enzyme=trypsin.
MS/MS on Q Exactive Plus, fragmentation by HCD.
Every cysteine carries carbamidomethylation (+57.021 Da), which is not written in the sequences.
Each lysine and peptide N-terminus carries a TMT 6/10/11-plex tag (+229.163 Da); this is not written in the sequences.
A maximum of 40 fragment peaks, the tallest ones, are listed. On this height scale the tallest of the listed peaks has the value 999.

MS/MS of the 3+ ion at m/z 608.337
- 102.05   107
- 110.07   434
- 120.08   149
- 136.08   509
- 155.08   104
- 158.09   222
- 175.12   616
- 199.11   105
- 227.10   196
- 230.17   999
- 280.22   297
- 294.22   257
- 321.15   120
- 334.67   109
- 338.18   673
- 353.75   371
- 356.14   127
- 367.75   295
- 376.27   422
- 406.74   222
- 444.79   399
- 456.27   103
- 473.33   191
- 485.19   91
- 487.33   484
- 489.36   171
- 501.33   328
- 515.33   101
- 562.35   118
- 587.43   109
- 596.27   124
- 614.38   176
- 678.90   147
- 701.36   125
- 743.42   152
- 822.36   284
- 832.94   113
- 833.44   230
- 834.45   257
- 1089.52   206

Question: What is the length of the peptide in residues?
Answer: A total of 11 residues.

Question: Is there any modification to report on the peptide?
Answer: No, there is none to report.

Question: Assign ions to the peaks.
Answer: y1 at 175.12; y2 at 338.18; y4 at 596.27; y6 at 822.36; y9 at 1089.52; b1 at 587.43; b1(2+) at 294.22; b2(2+) at 367.75; b4(2+) at 444.79; b5(2+) at 501.33; b7(2+) at 614.38; b8(2+) at 678.90; b9(2+) at 743.42; y1-17 at 158.09; y2-17 at 321.15; internal PG at 155.08; internal PE-28 at 199.11; internal PE at 227.10; internal PEE at 356.14; internal PEEE at 485.19; imm(E) at 102.05; imm(F) at 120.08; imm(Y) at 136.08; whole tag at 230.17

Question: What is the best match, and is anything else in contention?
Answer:
  KFPGLPEEEYR | 99%

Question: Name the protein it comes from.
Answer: ATP-binding cassette sub-family F member 3 (Abcf3, Q8K268), residues 581 to 591.

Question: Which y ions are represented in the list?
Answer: y1, y2, y4, y6 and y9.

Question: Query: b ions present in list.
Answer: b1, b2, b4, b5, b7, b8 and b9.

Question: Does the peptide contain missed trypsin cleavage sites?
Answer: 1 missed: after K1.